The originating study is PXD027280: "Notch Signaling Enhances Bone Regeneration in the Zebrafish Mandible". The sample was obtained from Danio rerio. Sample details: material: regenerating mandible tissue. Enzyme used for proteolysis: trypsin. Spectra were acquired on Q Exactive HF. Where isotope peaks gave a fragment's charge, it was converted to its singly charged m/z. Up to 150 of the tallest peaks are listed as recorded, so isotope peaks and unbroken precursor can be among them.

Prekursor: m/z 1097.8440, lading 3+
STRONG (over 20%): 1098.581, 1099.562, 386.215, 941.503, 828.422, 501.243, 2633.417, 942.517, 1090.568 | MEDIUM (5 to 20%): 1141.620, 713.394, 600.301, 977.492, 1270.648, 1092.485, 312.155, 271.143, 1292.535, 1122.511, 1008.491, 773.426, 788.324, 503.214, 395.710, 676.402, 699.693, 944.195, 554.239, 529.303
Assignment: SLGYDLPM(+15.99)VEEGEPDPEFESILDIVDPNR (fairly high, 90%)
Modifications: oxidation on M8
Molecular formula: C144H219N33O53S
Precursor error: -2.3 ppm
Intensity explained: 38%
Backbone bonds with an ion: 7 of 28
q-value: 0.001
Organism: Danio rerio
Measured neutral mass: 3290.510 Da
Order taken from the database: S1-F18, S20-I21, I24-V25, P27-R29
Assigned peaks: {"386.22": "y3 +PNR", "501.24": "y4 +D", "713.39": "y6 +IV", "828.42": "y7 +D", "941.50": "y8 +L", "1141.62": "y10 +SI", "1270.65": "y11 +E", "312.16": "internal VDP", "503.21": "internal PEFE"}